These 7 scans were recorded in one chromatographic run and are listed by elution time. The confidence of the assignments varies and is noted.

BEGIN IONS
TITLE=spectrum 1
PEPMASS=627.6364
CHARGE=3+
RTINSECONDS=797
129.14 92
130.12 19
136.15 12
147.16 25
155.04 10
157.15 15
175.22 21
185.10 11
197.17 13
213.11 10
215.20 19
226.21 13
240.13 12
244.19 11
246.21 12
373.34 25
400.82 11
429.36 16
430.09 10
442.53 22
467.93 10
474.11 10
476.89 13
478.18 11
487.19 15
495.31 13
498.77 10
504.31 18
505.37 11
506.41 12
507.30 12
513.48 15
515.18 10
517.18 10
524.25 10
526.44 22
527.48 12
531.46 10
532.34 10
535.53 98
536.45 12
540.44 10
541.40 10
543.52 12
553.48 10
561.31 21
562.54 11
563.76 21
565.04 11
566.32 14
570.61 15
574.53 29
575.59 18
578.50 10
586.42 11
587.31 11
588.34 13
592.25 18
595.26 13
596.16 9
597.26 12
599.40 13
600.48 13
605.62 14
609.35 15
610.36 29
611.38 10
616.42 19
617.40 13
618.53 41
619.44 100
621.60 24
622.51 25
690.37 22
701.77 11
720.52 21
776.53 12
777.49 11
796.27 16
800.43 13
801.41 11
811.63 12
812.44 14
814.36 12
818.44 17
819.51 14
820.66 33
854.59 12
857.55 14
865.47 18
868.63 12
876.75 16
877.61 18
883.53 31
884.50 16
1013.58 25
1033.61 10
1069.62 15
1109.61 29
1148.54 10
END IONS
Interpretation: KLAEKYDSQQE[+57.0215]EEAR (30%); or KLAEKYDSQQEE[+57.0215]EAR (20%); or KLAEKYDSQQEEE[+57.0215]AR (20%)
The doubt is over which residue is modified.
Peak assignments under the best match: {"Imm-Y": 136.15, "y1-H2O or b3^2+": 157.15, "y1": 175.22, "y2": 246.21, "y7^2+": 474.11, "y4": 504.31, "b9^2+": 532.34, "y5": 690.37, "y11^2+": 720.52, "y6": 818.44, "y13^2+": 820.66, "y8": 1033.61, "y9": 1148.54}

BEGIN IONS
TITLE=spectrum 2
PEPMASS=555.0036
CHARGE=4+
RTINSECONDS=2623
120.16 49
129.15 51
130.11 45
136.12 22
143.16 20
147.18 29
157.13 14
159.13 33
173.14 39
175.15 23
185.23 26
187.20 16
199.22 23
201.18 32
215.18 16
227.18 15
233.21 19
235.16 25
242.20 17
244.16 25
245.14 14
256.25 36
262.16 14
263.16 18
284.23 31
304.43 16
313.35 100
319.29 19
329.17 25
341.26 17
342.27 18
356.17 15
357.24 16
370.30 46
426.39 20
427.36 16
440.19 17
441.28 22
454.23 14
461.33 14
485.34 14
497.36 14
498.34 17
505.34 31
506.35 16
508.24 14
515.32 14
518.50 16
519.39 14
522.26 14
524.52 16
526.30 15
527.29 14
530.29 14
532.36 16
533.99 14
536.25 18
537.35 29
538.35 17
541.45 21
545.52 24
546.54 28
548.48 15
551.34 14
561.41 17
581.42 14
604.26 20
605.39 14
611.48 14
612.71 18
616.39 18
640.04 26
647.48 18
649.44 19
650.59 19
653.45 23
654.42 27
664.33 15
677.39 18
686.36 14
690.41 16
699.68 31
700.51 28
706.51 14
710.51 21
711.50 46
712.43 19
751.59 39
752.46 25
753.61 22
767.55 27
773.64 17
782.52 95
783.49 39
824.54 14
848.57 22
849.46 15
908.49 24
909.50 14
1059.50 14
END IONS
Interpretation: VRNPWGNDREWEGDWGDK via the M+1 peak (99%)
Peak assignments: {"y1": 147.18, "Imm-W": 159.13, "b2": 256.25, "y2": 262.16, "y3": 319.29, "a3": 342.27, "b3": 370.30, "y4": 505.34, "b9^2+": 548.48, "y9^2+": 561.41, "b5": 653.45, "y6": 677.39, "b6": 710.51, "y13^2+": 782.52, "b7": 824.54}

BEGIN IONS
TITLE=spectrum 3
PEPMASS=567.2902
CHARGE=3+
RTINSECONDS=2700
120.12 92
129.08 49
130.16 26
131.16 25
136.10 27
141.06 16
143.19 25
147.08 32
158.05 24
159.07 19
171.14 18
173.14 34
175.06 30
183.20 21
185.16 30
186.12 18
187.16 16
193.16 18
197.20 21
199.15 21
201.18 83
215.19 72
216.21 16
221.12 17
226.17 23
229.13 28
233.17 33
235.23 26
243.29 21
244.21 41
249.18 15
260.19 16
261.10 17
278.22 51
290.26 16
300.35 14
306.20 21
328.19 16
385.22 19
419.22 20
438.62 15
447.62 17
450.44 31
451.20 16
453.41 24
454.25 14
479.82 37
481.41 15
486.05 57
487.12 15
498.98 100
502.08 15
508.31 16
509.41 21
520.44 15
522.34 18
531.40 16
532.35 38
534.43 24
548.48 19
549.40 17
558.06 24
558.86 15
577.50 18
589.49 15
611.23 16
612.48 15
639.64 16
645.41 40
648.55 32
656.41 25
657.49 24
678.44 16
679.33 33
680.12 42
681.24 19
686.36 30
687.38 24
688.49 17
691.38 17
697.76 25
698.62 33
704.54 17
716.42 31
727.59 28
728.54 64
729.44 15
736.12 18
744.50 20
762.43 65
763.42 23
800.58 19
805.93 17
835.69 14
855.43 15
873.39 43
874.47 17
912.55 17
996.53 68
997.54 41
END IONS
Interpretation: [+57.0215]-TFVDLAPHAC[+57.0215]SGLVR (85%)
Source protein: ShKT domain-containing protein (A0A913WYN1); Location: 53-67
Peak assignments: {"Imm-F": 120.12, "y1": 175.06, "a2": 278.22, "b2": 306.20, "y8^2+": 450.44, "y9^2+": 498.98, "y5": 531.40, "y10^2+": 534.43, "y12^2+": 648.55, "b6-H2O": 686.36, "y6": 691.38, "y7": 762.43, "y9": 996.53, "y9 isotope": 997.54}

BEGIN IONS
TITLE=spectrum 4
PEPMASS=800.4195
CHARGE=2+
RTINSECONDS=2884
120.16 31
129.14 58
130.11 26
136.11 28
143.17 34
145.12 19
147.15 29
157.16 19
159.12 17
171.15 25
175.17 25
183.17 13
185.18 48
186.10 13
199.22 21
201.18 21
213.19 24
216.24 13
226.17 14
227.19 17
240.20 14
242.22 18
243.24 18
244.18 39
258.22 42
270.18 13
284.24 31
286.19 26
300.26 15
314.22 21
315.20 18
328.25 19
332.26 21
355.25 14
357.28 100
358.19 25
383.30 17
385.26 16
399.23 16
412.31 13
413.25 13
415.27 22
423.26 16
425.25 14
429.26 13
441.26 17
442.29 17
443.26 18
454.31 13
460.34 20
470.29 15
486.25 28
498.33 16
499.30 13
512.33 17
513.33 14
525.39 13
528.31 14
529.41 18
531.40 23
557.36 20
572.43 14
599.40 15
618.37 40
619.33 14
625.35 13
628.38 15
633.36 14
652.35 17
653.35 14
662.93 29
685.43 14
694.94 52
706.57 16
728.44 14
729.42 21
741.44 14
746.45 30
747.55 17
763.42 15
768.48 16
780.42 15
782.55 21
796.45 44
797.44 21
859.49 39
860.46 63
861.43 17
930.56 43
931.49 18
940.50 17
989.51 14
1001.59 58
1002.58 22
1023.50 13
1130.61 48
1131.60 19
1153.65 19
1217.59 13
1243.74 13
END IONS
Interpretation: [+57.0215]-IADLEAALQSAQNAK (80%)
Peak assignments: {"y1-H2O": 129.14, "a1": 143.17, "y1": 147.15, "b1": 171.15, "y2-NH3": 201.18, "b2": 242.22, "y3-H2O": 314.22, "y3": 332.26, "b3": 357.28, "b3 isotope": 358.19, "y4-NH3": 443.26, "y4": 460.34, "b4": 470.29, "y5": 531.40, "b5": 599.40, "y6": 618.37, "y6 isotope": 619.33, "b6-H2O": 652.35, "y7-H2O": 728.44, "y7-NH3": 729.42, "b7": 741.44, "y7": 746.45, "y7 isotope": 747.55, "y8": 859.49, "y9": 930.56, "y9 isotope": 931.49, "y10": 1001.59, "y10 isotope": 1002.58, "y11": 1130.61, "y11 isotope": 1131.60, "y12": 1243.74}

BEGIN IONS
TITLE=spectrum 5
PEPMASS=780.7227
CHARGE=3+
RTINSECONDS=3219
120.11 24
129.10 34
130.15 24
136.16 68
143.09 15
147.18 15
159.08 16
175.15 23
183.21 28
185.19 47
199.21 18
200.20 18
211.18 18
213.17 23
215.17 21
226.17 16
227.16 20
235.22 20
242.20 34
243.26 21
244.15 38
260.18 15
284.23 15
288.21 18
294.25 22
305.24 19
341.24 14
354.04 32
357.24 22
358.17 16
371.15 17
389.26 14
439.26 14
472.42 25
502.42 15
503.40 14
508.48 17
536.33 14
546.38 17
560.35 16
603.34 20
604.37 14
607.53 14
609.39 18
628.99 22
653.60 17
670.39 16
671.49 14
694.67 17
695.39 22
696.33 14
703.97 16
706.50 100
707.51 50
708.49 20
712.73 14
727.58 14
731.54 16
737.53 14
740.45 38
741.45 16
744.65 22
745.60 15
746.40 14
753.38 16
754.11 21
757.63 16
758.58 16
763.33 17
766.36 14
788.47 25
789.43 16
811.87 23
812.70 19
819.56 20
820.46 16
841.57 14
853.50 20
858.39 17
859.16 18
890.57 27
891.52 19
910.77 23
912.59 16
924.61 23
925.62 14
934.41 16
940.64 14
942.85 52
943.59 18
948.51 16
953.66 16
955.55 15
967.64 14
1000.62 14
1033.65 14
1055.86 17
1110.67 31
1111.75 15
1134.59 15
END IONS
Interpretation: VLQDPADM[+15.9949]DAETLAIHTLNQK via the M+1 peak (99%)
Peak assignments: {"y1-H2O": 129.10, "y1": 147.18, "a2": 185.19, "b2": 213.17, "b3": 341.24, "y3": 389.26, "b4-NH3": 439.26, "y4": 502.42, "y5": 603.34, "y13^2+": 727.58, "y6": 740.45, "y6 isotope": 741.45, "y7": 853.50, "y15^2+ or a8": 858.39, "y8": 924.61, "y8 isotope": 925.62, "y17^2+": 942.85}

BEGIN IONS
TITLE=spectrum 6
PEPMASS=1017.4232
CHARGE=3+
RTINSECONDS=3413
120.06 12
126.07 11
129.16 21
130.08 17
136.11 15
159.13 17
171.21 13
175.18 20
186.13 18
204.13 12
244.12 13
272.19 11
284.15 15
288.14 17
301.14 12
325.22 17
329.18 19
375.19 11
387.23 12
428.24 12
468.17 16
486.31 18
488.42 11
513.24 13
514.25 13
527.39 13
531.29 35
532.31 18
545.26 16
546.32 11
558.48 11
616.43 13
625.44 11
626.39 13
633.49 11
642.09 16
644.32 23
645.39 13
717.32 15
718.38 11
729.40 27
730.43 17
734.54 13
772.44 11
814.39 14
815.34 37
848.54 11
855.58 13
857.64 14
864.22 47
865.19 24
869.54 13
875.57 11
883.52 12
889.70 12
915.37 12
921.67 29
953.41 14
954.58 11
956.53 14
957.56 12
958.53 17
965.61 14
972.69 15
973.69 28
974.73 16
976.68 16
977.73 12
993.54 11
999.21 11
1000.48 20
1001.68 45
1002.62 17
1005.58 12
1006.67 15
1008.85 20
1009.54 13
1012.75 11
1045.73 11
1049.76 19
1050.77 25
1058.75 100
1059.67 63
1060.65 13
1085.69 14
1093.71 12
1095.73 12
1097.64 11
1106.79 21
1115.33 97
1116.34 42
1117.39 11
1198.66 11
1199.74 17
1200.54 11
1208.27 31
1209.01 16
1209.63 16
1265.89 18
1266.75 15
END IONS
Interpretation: GTILNSDDC[+57.0215]EC[+57.0215]RC[+57.0215]AQMTSC[+57.0215]HTIYEK via the M+1 peak (30%)
Peak assignments: {"Imm-Y": 136.11, "b2": 159.13, "a3": 244.12, "b3": 272.19, "y6-H2O": 772.44, "y13^2+": 815.34, "b16^2+": 956.53}

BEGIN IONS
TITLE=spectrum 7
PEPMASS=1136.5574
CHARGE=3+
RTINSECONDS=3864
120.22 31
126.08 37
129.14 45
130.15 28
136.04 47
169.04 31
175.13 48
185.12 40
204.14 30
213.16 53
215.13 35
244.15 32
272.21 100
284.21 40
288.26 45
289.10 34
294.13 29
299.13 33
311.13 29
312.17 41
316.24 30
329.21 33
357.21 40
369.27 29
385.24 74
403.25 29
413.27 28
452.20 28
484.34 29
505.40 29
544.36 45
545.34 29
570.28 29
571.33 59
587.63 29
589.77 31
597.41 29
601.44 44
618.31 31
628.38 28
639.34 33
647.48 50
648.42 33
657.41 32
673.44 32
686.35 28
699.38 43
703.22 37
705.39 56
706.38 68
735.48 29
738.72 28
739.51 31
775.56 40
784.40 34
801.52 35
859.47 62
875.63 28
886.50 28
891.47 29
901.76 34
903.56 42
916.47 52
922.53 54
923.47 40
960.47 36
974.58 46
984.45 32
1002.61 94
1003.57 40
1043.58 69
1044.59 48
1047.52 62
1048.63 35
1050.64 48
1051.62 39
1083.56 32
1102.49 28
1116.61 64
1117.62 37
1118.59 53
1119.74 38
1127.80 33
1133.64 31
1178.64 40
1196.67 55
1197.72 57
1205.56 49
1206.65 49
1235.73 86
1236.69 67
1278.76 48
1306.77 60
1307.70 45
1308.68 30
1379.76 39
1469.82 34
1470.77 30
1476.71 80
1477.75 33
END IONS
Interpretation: VDTDPPTC[+57.0215]DKPISSLPDVYAGQQFQYVIPR via the M+1 peak (98%)
Source protein: Dystroglycan 1 (A0A913WY11); Location: 761-790
Peak assignments: {"Imm-F": 120.22, "Imm-Y": 136.04, "y1": 175.13, "b2": 215.13, "y2": 272.21, "a3": 288.26, "b3": 316.24, "y3": 385.24, "a4": 403.25, "b4-H2O": 413.27, "y4": 484.34, "a6": 597.41, "y5": 647.48, "y12^2+": 735.48, "y6": 775.56, "b8": 886.50, "y7": 922.53, "y7 isotope": 923.47, "y8": 1050.64, "y8 isotope": 1051.62, "y9": 1178.64, "y10": 1235.73, "y10 isotope": 1236.69, "y11": 1306.77, "y11 isotope": 1307.70, "y12": 1469.82, "y12 isotope": 1470.77}

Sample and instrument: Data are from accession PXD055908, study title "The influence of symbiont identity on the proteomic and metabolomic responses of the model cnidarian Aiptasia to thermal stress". The sample was sourced from Exaiptasia diaphana. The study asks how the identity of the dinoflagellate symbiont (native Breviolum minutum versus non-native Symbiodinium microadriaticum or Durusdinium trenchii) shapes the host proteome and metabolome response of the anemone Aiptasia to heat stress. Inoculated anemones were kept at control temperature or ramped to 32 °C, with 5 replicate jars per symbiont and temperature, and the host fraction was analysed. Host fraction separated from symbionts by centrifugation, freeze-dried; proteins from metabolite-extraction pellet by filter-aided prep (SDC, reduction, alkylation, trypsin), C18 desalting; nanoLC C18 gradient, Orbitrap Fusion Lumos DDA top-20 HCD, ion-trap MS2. The peptides result from digestion with trypsin. Instrument and fragmentation method: Orbitrap Fusion Lumos, HCD. Fragments were measured at unit resolution, so match them within 0.5 m/z.